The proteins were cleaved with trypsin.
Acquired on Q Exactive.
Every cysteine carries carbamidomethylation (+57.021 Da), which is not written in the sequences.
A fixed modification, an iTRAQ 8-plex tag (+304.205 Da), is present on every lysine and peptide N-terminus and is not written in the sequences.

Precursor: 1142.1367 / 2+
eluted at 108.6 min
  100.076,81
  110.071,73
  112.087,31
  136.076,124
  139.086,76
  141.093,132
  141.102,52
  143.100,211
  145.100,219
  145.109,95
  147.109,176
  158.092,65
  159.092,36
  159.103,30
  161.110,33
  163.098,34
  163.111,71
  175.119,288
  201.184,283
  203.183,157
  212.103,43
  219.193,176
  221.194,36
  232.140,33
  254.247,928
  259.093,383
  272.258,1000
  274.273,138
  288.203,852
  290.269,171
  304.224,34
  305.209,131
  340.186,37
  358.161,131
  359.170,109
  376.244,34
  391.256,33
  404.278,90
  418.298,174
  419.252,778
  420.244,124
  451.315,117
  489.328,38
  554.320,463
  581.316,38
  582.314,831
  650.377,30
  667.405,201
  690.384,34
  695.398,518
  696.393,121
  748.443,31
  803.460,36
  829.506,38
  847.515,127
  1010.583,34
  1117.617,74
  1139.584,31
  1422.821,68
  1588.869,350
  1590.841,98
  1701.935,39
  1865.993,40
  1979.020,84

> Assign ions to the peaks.
175.119 = y1 +R | 288.203 = y2 +L | 690.384 = y6 | 803.460 = y7 +L | 1117.617 = y10 +QSV | 1588.869 = y14 | 1701.935 = y15 +L | 419.252 = b1 +N | 582.314 = b2 +Y | 695.398 = b3 +L | 158.092 = y1-NH3 | 1979.020 = b15-NH3 | 391.256 = a1 | 554.320 = a2 | 667.405 = a3 | 212.103 = internal PN | 359.170 = internal PNF | 112.087 = R-NH3 immonium | 136.076 = Y immonium | 305.209 = intact tag

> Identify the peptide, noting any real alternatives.
NYLPNFIQSVLSSIDLR, probability 0.99

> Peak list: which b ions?
b1, b2 and b3.

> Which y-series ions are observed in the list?
y1, y2, y6, y7, y10, y14 and y15.